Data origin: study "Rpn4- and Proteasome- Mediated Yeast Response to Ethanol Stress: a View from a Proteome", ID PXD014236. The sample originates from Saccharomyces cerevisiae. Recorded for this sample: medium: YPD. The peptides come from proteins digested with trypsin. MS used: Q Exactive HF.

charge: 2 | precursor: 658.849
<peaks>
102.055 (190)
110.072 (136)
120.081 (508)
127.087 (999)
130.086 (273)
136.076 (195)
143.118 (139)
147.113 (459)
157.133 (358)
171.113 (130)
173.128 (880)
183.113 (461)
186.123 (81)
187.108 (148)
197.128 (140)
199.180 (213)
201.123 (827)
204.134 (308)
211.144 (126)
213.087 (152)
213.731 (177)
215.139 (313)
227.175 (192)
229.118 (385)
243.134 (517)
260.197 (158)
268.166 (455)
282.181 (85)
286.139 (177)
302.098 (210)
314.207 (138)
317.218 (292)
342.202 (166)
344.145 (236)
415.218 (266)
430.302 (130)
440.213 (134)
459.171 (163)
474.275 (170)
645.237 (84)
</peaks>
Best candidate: VTVDADIDDILK
Confidence: 90%
Close rivals: none
Modified residues: none | Intensity explained: 39% | Bonds covered: 4 of 11 | Source protein: ISWI chromatin-remodeling complex ATPase ISW2 (ISW2, Q08773) | Taxon: Saccharomyces cerevisiae | Order not shown by the fragments: V1-T2, V3-D4, A5-I10
Peak assignments: a2 (173.128), b2 (201.123), b2-H2O (183.113), y1 (147.113), y1-NH3 (130.086), b4 (415.218), DID internal (344.145), DAD internal (302.098), VDA internal (286.139), DIL internal (342.202), DIDD internal (459.171), y2 (260.197), b3-H2O (282.181)